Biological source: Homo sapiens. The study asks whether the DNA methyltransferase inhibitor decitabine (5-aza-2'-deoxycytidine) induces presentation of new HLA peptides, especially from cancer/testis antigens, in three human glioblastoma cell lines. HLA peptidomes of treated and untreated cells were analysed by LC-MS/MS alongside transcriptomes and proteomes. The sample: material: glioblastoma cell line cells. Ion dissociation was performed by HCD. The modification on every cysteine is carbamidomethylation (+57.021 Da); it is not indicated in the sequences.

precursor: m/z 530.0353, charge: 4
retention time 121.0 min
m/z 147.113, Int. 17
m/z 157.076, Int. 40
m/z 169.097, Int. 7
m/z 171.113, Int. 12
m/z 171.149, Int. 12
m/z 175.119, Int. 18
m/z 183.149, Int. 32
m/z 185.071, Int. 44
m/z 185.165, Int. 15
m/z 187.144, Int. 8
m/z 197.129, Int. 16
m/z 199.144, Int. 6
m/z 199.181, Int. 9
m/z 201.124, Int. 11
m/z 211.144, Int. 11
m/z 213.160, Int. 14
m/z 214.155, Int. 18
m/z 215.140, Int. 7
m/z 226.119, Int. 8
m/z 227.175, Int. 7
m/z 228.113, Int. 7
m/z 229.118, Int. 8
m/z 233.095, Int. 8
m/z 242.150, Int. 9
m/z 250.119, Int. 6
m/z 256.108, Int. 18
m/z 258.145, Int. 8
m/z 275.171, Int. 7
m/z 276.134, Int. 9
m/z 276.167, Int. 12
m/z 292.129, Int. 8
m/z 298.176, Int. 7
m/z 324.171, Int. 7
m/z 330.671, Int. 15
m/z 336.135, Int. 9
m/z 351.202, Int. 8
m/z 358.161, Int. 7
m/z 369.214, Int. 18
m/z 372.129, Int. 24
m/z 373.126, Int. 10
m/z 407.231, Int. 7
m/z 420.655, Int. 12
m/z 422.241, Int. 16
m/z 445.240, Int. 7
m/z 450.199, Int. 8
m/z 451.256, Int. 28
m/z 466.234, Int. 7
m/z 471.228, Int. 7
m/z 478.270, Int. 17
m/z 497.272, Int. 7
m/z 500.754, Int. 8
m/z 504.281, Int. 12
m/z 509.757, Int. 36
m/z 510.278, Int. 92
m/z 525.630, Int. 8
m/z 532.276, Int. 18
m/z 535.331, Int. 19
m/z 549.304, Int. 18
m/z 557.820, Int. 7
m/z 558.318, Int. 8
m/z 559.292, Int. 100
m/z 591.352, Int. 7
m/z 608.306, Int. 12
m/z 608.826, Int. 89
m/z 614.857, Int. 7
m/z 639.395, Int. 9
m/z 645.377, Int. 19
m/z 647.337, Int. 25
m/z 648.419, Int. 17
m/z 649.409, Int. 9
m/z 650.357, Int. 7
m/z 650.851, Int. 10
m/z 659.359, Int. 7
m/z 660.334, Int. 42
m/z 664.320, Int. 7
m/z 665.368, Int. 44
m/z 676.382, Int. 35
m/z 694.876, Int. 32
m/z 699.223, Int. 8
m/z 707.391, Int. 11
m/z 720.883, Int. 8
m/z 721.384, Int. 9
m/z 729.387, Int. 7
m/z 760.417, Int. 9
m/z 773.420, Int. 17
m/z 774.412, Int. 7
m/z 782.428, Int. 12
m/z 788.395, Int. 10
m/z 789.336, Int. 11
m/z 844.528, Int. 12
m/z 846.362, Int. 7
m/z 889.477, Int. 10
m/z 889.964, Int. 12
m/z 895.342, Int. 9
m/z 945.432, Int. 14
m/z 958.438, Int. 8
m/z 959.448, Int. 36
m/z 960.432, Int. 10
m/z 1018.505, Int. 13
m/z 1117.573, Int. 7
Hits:
1. GAPISAYQIVVEELHPHRT (prob. 99%)
Formula: C95H149N27O28
Precursor error: +2.6 ppm
Backbone bonds with an ion: 13 of 18
Protein's organism: Homo sapiens
Precursor neutral mass: 2116.112 Da
Explained peaks:
559.292,y9^2
510.278,y4
608.826,y10^2
665.368,y11^2
660.334,b7
509.757,y8^2
647.337,y5
532.276,internal PISAY
369.214,internal APIS
1018.505,y8
889.964,y15^2
504.281,internal YQIV
276.167,y2
788.395,b8
721.384,y12-NH3^2 M+1
760.417,y6
500.754,y8-H2O^2
720.883,y12-NH3^2
450.199,internal SAYQ
226.119,b3
1117.573,y9
298.176,internal PIS
497.272,b6
358.161,internal VEE
324.171,y5^2
445.240,y7^2